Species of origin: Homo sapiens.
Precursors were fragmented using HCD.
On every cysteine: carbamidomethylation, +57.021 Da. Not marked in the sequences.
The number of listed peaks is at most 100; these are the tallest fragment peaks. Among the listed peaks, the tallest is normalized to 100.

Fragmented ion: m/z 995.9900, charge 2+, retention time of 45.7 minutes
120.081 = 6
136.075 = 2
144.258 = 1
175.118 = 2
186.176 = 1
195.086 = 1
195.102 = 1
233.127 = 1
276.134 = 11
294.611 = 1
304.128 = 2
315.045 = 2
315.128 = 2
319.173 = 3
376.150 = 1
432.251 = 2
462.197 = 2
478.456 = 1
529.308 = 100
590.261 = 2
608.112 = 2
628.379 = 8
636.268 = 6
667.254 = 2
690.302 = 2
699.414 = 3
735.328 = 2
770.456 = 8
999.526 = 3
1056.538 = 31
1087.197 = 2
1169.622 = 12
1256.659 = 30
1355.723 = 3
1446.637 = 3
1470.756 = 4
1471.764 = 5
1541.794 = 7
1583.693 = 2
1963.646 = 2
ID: SSFQADVSLGNDAAVPLSGR (99%)
Calculated monoisotopic mass: 1989.9756 Da | Precursor mass error: -5.1 ppm | Source protein: RNA binding protein fox-1 homolog 2 (RBFOX2, O43251) | Location: 231-250 | Protein's organism: Homo sapiens
Matched peaks: y5 = 529.308, y11 = 1056.538, y13 = 1256.659, y12 = 1169.622, FQ internal = 276.134, y8 = 770.456, y6 = 628.379, y16 = 1541.794, imm F = 120.081, b6 = 636.268, y15 M+1 = 1471.764, y15 = 1470.756, y14 = 1355.723, y7 = 699.414, y10 = 999.526, y3 = 319.173, b7 = 735.328, b3-H2O = 304.128, FQAD internal = 462.197, y1 = 175.118, QAD internal = 315.128, y4 = 432.251